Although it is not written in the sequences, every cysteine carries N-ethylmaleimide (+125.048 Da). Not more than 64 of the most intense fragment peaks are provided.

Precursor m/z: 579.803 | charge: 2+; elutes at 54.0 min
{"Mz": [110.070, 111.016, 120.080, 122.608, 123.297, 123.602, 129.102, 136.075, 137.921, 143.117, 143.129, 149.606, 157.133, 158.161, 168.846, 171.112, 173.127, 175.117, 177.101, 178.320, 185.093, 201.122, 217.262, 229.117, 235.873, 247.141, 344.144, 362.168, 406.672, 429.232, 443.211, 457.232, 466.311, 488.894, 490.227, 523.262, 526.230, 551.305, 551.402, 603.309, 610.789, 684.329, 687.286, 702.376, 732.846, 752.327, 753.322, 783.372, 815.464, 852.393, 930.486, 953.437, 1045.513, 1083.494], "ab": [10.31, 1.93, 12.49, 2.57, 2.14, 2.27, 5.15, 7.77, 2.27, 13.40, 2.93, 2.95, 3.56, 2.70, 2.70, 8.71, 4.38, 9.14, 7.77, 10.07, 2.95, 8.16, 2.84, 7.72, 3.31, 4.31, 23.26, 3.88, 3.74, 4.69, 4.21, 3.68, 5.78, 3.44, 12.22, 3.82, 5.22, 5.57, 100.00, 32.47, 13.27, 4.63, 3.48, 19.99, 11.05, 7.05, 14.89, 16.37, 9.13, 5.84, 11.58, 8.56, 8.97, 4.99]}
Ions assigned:
175.117 → y1
490.227 → y4
603.309 → y5
702.376 → y6
815.464 → y7
930.486 → y8
1045.513 → y9
523.262 → y9 2+
229.117 → b2
344.144 → b3
457.232 → b4
201.122 → a2
429.232 → a4
443.211 → DDLV internal
Putative peptide: LDDLVIEADR
Confidence: confident, 99%
Lower-ranked matches: none in contention
Mods: none
Elemental formula: C49H83N13O19
Calculated monoisotopic mass: 1157.5928 Da
Explained intensity: 32%
Bond coverage: 7 of 9
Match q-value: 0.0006
Measured neutral mass: 1157.591 Da
Order not fixed by the main ion series: E7-D9

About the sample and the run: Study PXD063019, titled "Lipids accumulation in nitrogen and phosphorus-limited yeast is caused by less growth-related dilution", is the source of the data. The study covers Yarrowia lipolytica and Rhodotorula toruloides. Sample conditions: strain: IFO0880; material: cells; method: label-free data-dependent acquisition, Orbitrap Fusion Lumos. Digestion of the proteins employed trypsin. Fragmentation: HCD.